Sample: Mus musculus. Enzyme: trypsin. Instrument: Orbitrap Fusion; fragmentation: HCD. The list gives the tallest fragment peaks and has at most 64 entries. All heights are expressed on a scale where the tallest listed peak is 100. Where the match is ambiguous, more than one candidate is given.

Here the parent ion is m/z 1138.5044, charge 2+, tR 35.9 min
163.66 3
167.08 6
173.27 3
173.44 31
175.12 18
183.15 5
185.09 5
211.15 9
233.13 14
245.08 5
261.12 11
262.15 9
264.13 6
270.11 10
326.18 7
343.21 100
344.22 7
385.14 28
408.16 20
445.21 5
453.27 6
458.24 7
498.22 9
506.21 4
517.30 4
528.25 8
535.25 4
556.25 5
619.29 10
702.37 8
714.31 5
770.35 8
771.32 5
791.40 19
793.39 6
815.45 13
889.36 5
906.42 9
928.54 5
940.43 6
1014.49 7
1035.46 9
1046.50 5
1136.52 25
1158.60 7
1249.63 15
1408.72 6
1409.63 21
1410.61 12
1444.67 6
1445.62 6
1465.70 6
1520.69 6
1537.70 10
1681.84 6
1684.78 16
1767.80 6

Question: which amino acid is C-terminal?
Arginine, symbol R.

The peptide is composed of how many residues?
19 residues in total.

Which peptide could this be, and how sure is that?
1) PSPYM(ox)FQC(cam)ITEDFSVDPAR: firm, 99%

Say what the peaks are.
y1 at 175.12 | y3 at 343.21 | y4 at 458.24 | y7 at 791.40 | y8 at 906.42 | y9 at 1035.46 | y10 at 1136.52 | y11 at 1249.63 | y12 at 1409.63 | y13 at 1537.70 | y14 at 1684.78 | b2 at 185.09 | b4 at 445.21 | y3-NH3 at 326.18 | y13-NH3 at 1520.69 | y15-CH4SO at 1767.80 | b2-H2O at 167.08 | b3-H2O at 264.13 | b5-CH4SO at 528.25 | internal PY-CO at 233.13 | internal PY at 261.12 | internal PYM(ox) at 408.16